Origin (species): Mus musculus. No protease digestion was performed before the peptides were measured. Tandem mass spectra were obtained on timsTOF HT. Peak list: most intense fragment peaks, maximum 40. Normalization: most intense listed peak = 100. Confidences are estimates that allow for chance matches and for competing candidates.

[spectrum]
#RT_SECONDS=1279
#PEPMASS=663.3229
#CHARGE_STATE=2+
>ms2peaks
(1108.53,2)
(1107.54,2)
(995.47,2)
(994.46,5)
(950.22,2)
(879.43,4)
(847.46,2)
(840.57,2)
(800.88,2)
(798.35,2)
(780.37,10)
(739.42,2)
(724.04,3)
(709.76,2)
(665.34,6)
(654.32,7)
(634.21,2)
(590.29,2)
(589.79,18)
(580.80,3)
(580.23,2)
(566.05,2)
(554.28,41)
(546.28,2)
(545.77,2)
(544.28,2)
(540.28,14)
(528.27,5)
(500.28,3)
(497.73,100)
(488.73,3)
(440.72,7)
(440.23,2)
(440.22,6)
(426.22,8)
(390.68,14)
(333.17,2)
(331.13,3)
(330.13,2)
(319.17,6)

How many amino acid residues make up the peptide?
It has 11 residues.

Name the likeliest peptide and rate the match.
[Acetyl]-SRELHDVDLAE
Confidence in the match: 0.99
Runners-up: none close

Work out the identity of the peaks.
ion	m/z
internal DVD	330.13
b5(2+)	333.17
b6(2+)	390.68
b7(2+)	440.22
b8-H2O(2+)	488.73
b8(2+)	497.73
a4	500.28
b4	528.27
y5	546.28
b9(2+)	554.28
b10(2+)	589.79
y10-NH3(2+)	590.29
p-H2O(2+)	654.32
b5	665.34
b6	780.37
y7	798.35
b7	879.43
b8	994.46
b9	1107.54

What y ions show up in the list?
y5 and y7.